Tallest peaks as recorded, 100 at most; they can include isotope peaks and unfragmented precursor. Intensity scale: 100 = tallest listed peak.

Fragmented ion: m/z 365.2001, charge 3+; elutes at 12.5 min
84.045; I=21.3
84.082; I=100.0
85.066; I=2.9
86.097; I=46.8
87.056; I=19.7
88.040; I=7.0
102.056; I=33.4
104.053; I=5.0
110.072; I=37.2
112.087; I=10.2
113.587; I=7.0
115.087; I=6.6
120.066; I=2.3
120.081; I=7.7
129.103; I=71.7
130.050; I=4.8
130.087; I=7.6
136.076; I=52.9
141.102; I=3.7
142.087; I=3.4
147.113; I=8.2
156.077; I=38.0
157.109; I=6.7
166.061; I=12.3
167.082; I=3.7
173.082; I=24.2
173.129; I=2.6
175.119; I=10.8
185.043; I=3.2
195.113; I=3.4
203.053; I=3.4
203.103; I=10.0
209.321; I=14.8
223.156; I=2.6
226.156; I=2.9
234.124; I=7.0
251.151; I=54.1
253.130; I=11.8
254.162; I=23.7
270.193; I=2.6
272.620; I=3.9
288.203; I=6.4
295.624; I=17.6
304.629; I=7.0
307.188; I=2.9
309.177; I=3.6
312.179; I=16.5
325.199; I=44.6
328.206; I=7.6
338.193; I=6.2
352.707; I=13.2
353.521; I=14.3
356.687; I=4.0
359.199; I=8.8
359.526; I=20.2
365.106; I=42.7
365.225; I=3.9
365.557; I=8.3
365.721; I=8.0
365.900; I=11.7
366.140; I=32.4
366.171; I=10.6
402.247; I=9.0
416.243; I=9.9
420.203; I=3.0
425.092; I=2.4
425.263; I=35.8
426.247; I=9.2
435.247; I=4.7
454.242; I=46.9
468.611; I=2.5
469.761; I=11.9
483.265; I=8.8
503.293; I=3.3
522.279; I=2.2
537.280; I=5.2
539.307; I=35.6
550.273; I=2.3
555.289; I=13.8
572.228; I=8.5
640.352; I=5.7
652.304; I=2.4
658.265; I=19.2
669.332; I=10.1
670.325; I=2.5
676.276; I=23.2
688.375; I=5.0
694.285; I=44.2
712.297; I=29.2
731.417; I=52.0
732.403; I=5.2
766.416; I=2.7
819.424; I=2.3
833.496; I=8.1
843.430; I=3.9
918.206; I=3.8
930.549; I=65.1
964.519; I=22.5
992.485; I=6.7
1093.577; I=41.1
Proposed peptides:
1. RPAETNLRH: 0.99
Modified residues: none | Elemental formula: C45H76N18O14 | Precursor mass error: -0.3 ppm | Cleavages seen: 7 of 8 | Protein: Glutamine synthetase (GLUL, P15104) | Protein's organism: Homo sapiens | Precursor neutral mass: 1092.578 Da
Peaks accounted for: 84.05 (imm. E-H2O); 86.10 (imm. L/I); 87.06 (imm. N); 102.06 (imm. E); 110.07 (imm. H); 112.09 (imm. R-NH3); 156.08 (y1); 254.16 (b2); 307.19 (b3-H2O); 312.18 (y2); 325.20 (b3); 359.20 (parent-H2O 3+); 359.53 (parent-NH3 3+); 425.26 (y3); 426.25 (a4); 454.24 (b4); 469.76 (b8 2+); 522.28 (y4-NH3); 537.28 (b5-H2O); 539.31 (y4); 555.29 (b5); 640.35 (y5); 652.30 (b6-NH3); 669.33 (b6)

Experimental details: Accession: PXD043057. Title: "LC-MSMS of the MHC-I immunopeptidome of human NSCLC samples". Sample source (organism): Homo sapiens. The sample: material: lung tumor tissue; clinical group: non-small cell lung carcinoma; extract: MHC class I immunoprecipitation (W6/32), eluted peptides. Enzyme field: none; sample not digested. Instrument: orbitrap.